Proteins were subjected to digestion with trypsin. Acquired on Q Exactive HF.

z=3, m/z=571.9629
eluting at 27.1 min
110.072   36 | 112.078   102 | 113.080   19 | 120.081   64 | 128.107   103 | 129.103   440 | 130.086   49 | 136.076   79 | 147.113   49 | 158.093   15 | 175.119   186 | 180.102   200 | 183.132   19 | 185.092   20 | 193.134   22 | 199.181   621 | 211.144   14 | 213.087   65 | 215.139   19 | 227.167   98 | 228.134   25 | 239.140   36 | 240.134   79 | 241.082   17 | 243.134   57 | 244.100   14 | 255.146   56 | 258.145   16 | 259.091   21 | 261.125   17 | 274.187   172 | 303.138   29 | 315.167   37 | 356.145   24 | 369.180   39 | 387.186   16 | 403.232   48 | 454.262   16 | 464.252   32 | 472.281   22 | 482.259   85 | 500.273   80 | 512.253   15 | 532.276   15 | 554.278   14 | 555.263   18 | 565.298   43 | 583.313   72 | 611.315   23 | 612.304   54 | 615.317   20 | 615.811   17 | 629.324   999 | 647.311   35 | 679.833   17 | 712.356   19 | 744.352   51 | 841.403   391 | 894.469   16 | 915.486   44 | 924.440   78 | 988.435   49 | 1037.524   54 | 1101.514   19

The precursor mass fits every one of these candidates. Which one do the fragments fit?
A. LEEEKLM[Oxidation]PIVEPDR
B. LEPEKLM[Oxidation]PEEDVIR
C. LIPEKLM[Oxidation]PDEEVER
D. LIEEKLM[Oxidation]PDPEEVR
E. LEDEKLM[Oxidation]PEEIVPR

D = LIEEKLM[Oxidation]PDPEEVR. Count the b and y ions that match: 5 for A, 2 for B, 4 for C, 12 for D and 3 for E.

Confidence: 99%
Interpreted peaks:
- 158.093: y1-NH3+
- 175.119: y1+
- 185.092: PD-CO internal
- 199.181: a2+
- 213.087: PD internal
- 215.139: IE-CO internal
- 240.134: EK-H2O internal
- 241.082: EE-H2O internal
- 243.134: IE internal
- 258.145: EK internal
- 259.091: EE internal
- 261.125: LM[Oxidation] internal
- 274.187: y2+
- 315.167: y5++
- 356.145: PEE internal
- 387.186: EEK internal
- 403.232: y3+
- 500.273: IEEK internal
- 532.276: y4+
- 583.313: y10-CH4SO++
- 611.315: y5-H2O+
- 612.304: y5-NH3+
- 615.317: y10++
- 629.324: y5+
- 679.833: y11++
- 744.352: y6+
- 841.403: y7+
- 924.440: y8-CH4SO+
- 988.435: y8+
- 1037.524: y9-CH4SO+
- 1101.514: y9+